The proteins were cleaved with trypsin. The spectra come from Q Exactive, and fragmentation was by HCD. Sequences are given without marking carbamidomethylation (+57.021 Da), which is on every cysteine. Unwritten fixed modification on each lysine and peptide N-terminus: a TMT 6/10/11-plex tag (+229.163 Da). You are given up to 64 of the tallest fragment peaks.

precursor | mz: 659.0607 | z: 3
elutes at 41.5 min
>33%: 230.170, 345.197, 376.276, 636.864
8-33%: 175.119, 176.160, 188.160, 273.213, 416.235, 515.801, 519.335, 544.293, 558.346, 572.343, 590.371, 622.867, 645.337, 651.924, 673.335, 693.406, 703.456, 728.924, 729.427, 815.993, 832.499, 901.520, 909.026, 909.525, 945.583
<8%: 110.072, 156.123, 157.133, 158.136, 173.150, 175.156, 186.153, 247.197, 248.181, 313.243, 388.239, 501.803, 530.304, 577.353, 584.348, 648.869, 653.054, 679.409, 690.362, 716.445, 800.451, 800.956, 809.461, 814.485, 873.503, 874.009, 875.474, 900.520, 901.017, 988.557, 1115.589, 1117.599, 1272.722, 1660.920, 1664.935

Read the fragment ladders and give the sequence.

Charge 3+ and m/z 659.0607 put the neutral mass of the precursor at 1974.160 Da.

In the y series, reading runs from the C-terminus and begins at water plus a proton (19.018):
y1 376.276: +357.258 = K(+229.16)
y2 519.335: +143.059 = E(+14.02)
y3 590.371: +71.036 = A
y4 703.456: +113.085 = L/I
y5 832.499: +129.043 = E
y6 945.583: +113.084 = L/I
What is left from the last y ion to MH+: 1029.58 = a stretch that the mass alone does not identify

The b ions, taken from the N-terminus, build up from a proton (1.007):
b1 345.197: +344.190 = D with the terminal +229.16
b2 416.235: +71.038 = A
b3 544.293: +128.058 = Q
b4 673.335: +129.042 = E
b 1272.722: +599.387 = a stretch that the mass alone does not identify

Joining the ladders at b 673.335 and y 945.583: 357.26 = K(+229.16)

This spectrum was matched to DAQEKLELAE[+14.0157]K, which has a computed mass of 1974.161 Da. These steps cannot tell L from I.

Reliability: very likely
Fragment ions:
230.17 intact tag
345.20 b1
376.28 y1
388.24 a2
416.24 b2
515.80 b5++
519.34 y2
544.29 b3
572.34 b6++
590.37 y3
636.86 b7++
645.34 a4
651.92 y7++
653.05 p-H2O+++
673.34 b4
693.41 b8++
703.46 y4
716.45 y8++
728.92 b9++
729.43 b9++ 13C
800.45 b10++
800.96 b10++ 13C
814.49 y5-H2O
815.99 y10++
832.50 y5
945.58 y6
1272.72 b7